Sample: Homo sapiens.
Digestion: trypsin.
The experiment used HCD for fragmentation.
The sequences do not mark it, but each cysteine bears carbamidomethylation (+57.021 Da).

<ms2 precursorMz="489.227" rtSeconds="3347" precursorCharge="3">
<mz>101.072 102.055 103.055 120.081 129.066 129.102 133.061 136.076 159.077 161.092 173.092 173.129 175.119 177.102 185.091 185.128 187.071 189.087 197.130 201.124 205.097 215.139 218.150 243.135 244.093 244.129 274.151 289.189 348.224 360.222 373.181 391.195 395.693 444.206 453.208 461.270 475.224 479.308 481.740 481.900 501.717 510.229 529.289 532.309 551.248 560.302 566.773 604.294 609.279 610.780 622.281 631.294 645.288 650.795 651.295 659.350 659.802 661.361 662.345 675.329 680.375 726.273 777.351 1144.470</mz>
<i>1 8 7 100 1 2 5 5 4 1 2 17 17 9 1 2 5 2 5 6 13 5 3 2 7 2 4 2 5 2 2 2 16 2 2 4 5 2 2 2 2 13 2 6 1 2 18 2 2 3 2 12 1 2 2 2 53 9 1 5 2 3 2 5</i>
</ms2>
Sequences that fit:
#1 FGEINDQDRTDR - almost certain
Theoretical neutral mass: 1464.6593 Da
Species: Homo sapiens
Residues the ladder does not order: Q7-D8, T10-D11
Ions assigned:
Q immonium	101.07
E immonium	102.06
F immonium	120.08
int GE-28	159.08
y1	175.12
a2	177.10
int GE	187.07
b2	205.10
int EI-28	215.14
int EI	243.14
int DQ	244.09
y4^2	274.15
y3-18	373.18
y3	391.20
y6^2	395.69
y7-18^2	444.21
y7^2	453.21
y8-17^2	501.72
y8^2	510.23
y4-18	529.29
y9^2	566.77
y10-18^2	622.28
y10^2	631.29
y5-17	645.29
y11-18^2	650.80
y11-17^2	651.30
y11^2	659.80